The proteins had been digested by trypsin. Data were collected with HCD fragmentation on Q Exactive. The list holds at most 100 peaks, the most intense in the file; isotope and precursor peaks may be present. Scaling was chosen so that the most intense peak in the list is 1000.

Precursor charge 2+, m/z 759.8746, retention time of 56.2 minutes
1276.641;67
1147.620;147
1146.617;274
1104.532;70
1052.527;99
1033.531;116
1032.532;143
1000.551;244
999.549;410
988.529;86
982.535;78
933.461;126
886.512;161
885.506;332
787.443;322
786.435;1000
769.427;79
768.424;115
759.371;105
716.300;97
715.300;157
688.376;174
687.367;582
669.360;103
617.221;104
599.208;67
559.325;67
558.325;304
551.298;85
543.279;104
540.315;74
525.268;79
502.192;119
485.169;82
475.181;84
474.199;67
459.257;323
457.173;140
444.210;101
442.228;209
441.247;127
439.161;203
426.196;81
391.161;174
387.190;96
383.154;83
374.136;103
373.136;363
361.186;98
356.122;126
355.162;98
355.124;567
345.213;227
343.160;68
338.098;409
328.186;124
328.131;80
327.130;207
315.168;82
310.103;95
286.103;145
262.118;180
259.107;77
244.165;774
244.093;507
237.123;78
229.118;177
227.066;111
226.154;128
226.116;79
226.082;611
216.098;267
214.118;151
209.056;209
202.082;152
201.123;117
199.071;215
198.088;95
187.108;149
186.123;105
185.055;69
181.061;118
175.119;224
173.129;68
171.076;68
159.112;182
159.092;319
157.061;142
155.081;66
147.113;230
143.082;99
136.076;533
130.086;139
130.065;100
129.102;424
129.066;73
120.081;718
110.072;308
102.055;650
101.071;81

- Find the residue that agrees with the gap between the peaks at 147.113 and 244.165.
  Gap of 97.052 observed, consistent with residue mass 97.053 for proline (P).

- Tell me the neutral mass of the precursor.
  1517.735 Da, found by subtracting 1.00728 from the m/z and multiplying the difference by 2.

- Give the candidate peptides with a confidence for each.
  ENEFNVVEVNTPK
How sure: near certain

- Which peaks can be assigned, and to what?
  y1 (147.11), y2 (244.17), y3 (345.21), y4 (459.26), y5 (558.33), y6 (687.37), y7 (786.44), y8 (885.51), y9 (999.55), y10 (1146.62), b2 (244.09), b3 (373.14), y1-H2O (129.10), y1-NH3 (130.09), y2-H2O (226.15), y3-NH3 (328.19), y4-H2O (441.25), y4-NH3 (442.23), y5-H2O (540.32), y6-H2O (669.36), y7-H2O (768.42), b2-H2O (226.08), b2-NH3 (227.07), b3-H2O (355.12), b4-H2O (502.19), b5-NH3 (617.22), b6-H2O (715.30), a1 (102.06), a2 (216.10), int(NV-CO) (186.12), int(VE-CO) (201.12), int(NV) (214.12), int(VE) (229.12), int(FN) (262.12), int(VNT) (315.17), int(EVN) (343.16), int(FNV) (361.19), int(NEF) (391.16), int(EVNT) (444.21), immonium F (120.08), b3 13C (374.14), y5 13C (559.33), y6 13C (688.38), b6-H2O 13C (716.30), y7-H2O 13C (769.43), y7 13C (787.44), y8 13C (886.51), y9 13C (1000.55), y10 13C (1147.62)